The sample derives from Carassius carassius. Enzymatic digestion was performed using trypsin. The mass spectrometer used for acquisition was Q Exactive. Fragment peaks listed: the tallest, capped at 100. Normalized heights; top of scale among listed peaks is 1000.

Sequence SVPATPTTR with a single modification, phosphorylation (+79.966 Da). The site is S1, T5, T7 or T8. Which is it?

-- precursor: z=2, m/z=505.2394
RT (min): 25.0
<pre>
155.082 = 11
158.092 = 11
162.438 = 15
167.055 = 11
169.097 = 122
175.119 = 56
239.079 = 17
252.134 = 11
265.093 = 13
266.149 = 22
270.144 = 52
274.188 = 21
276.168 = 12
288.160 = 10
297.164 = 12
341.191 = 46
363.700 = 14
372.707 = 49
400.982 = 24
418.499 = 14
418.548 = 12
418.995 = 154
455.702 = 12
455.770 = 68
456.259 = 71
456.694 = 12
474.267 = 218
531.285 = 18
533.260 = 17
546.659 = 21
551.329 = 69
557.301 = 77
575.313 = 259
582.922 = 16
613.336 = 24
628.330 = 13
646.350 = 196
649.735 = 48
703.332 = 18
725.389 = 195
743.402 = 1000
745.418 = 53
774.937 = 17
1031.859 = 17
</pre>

S1 is the site: S(ph)VPATPTTR. The observation of y5 at 575.313, y6 at 646.350 and y7 at 743.402 is consistent with S1 and inconsistent with T5. The evidence from y4 at 474.267, y5 at 575.313 and y7 at 743.402 fits S1 and not T7. Ion(s) y4 at 474.267, y5 at 575.313 and y7 at 743.402: match for S1, no match for T8.

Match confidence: confident, 99%
Peaks accounted for: 158.09 (y1-NH3); 169.10 (b2-H3PO4); 175.12 (y1); 239.08 (a2); 252.13 (int. PAT-H2O); 266.15 (b3-H3PO4); 270.14 (int. PAT); 276.17 (y2); 288.16 (y5 2+); 456.26 (y4-H2O); 474.27 (y4); 557.30 (y5-H2O); 575.31 (y5); 646.35 (y6); 725.39 (y7-H2O); 743.40 (y7)